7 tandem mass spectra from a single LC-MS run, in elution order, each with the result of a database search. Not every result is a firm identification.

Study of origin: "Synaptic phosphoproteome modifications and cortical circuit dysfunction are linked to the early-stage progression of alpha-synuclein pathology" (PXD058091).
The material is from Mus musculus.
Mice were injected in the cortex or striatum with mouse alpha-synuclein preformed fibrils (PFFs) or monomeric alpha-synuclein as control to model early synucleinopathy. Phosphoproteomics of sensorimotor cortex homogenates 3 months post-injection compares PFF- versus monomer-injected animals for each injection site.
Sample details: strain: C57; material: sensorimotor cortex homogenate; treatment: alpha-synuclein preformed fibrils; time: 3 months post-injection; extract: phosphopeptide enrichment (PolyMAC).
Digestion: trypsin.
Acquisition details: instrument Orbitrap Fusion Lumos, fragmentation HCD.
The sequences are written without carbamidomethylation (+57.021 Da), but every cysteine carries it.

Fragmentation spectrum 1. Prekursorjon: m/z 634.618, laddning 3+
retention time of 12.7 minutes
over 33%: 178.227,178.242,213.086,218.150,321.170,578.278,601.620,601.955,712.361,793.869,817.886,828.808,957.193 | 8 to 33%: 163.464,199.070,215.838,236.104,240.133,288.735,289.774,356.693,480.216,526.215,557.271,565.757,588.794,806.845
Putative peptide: APDGRSKSESDAS(ph)SLDAK at M+1
Reliability: long shot, 30%
Close rivals: APDGRSKSESDASS(ph)LDAK at M+1 - long shot, 25%
The peaks do not settle the modification site.
Ions assigned (top candidate): 218.150 = y2, 356.693 = b7++, 480.216 = b5-NH3, 565.757 = b11++, 601.620 = prec-H3PO4+++, 601.955 = prec-H3PO4+++ iso1, 712.361 = b7, 817.886 = y16-H3PO4++

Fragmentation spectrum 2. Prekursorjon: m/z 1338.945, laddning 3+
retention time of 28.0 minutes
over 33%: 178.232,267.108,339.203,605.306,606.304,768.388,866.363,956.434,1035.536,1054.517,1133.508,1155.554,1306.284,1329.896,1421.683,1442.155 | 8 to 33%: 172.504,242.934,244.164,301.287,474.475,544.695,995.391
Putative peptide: HEPLQPSAHHSAEPAEAGKAETSESSGSAPAVPEASAS(ph)PK at M+1
Reliability: toss-up, 45%
Close rivals: HEPLQPSAHHSAEPAEAGKAETSESSGSAPAVPEAS(ph)ASPK at M+1 - long shot, 15%
The peaks do not settle the modification site.
Ions assigned (top candidate): 244.164 = y2, 267.108 = b2, 339.203 = int PLQ, 605.306 = b5, 606.304 = b5 iso1, 768.388 = y8-H3PO4, 866.363 = y8, 1035.536 = y11-H3PO4, 1133.508 = y11, 1421.683 = b13

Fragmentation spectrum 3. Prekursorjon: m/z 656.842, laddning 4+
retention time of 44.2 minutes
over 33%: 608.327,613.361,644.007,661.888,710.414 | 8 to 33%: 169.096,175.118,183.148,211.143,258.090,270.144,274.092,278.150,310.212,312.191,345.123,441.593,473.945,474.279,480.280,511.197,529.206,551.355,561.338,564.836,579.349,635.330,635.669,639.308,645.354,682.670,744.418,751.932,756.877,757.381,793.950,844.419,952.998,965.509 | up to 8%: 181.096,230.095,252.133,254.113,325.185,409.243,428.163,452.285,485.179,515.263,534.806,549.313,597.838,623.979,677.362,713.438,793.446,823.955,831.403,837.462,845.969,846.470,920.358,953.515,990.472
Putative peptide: PATPLVPCSTT(ph)PPPPPPRPPSRPK
Reliability: very likely, 85%
Close rivals: none found
Ions assigned: 169.096 = b2, 183.148 = int PL-CO, 211.143 = int PL, 230.095 = int PC-CO, 252.133 = b3-H2O, 258.090 = int PC, 270.144 = b3, 310.212 = int PLV, 312.191 = y8+++, 345.123 = int PCS, 409.243 = y11+++, 441.593 = y12+++, 452.285 = a5, 473.945 = y13+++, 474.279 = y13+++ iso1, 480.280 = b5, 551.355 = a6, 561.338 = b6-H2O, 564.836 = y10++, 579.349 = b6, 613.361 = y11++, 661.888 = y12++, 682.670 = y18+++, 710.414 = y13++, 751.932 = y14-H3PO4++, 845.969 = y16-H3PO4++, 846.470 = y16-H3PO4++ iso1

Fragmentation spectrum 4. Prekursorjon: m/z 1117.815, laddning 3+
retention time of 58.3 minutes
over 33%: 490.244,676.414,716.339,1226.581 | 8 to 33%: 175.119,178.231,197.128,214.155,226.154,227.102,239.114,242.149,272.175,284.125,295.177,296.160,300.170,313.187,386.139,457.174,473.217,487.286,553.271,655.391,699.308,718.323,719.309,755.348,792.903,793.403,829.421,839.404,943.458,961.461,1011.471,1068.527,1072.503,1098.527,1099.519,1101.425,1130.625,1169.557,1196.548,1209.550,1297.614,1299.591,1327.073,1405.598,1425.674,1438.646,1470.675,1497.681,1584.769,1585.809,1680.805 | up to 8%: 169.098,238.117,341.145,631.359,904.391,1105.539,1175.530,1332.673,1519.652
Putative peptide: M(ox)ETAKDGEQS(ph)PSEASPLAQAGPENIPEPMSR at M+1
Reliability: toss-up, 40%
Close rivals: M(ox)ETAKDGEQSPSEAS(ph)PLAQAGPENIPEPMSR at M+1 - long shot, 15%; M(ox)ET(ph)AKDGEQ(deam)SPSEASPLAQAGPENIPEPMSR - long shot, 15%; M(ox)ET(ph)AKDGEQSPSEASPLAQAGPENIPEPMSR at M+1 - long shot, 10%
Ions assigned (top candidate): 175.119 = y1, 284.125 = int GPE, 313.187 = int LAQ, 341.145 = int PEN, 473.217 = y4-NH3, 490.244 = y4, 699.308 = y6-NH3, 716.339 = y6, 829.421 = y7, 943.458 = y8, 1072.503 = y9, 1169.557 = y10, 1209.550 = y11-NH3, 1226.581 = y11, 1297.614 = y12, 1425.674 = y13

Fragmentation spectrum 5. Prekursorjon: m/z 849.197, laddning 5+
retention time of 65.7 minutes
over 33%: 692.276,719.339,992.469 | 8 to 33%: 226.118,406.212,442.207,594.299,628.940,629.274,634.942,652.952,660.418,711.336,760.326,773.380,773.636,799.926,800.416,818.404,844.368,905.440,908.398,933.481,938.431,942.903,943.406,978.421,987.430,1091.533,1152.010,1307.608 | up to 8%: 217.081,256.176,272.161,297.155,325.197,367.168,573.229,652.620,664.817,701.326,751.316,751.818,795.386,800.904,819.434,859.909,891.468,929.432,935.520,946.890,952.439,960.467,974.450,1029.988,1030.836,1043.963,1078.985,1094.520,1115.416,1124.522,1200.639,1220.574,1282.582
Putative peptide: unidentified

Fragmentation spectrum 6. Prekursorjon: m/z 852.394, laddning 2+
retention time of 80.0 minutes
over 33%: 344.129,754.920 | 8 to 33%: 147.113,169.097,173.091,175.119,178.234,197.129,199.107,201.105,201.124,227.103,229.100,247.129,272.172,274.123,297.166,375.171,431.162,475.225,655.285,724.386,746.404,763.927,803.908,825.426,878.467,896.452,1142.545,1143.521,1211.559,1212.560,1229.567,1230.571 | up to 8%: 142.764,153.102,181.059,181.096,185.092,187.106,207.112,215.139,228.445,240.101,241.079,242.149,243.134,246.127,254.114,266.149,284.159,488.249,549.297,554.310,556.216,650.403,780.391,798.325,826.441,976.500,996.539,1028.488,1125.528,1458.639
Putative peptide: ICTLVHTAMDSPMDL
Reliability: near certain, 99%
Close rivals: none found
Ions assigned: 246.127 = a2, 247.129 = y2, 274.123 = b2, 375.171 = b3, 475.225 = y4, 488.249 = b4, 724.386 = b6, 825.426 = b7, 878.467 = b8-H2O, 896.452 = b8, 1142.545 = b10, 1211.559 = b11-H2O, 1212.560 = b11-H2O iso1, 1229.567 = b11

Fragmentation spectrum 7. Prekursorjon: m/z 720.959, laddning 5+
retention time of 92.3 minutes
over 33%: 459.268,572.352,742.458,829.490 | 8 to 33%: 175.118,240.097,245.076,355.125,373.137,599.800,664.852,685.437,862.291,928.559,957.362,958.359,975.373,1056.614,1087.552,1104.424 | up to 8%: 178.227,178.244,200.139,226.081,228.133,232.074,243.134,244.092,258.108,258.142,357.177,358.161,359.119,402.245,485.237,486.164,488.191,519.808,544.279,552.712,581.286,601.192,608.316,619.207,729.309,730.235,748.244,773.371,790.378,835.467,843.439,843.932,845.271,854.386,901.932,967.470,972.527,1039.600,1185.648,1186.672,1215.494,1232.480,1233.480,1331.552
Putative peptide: ACVIHGTDLKDFTSEQIDEILQN(deam)HTEIVFAR
Reliability: very likely, 90%
Close rivals: none found
Ions assigned: 175.118 = y1, 232.074 = b2, 544.279 = y9++, 581.286 = b5, 599.800 = y10-NH3++, 608.316 = y10++, 664.852 = y11++, 773.371 = b14++, 835.467 = y7, 843.439 = y14++, 854.386 = b8, 901.932 = b16++, 967.470 = b9, 972.527 = y8, 1087.552 = y9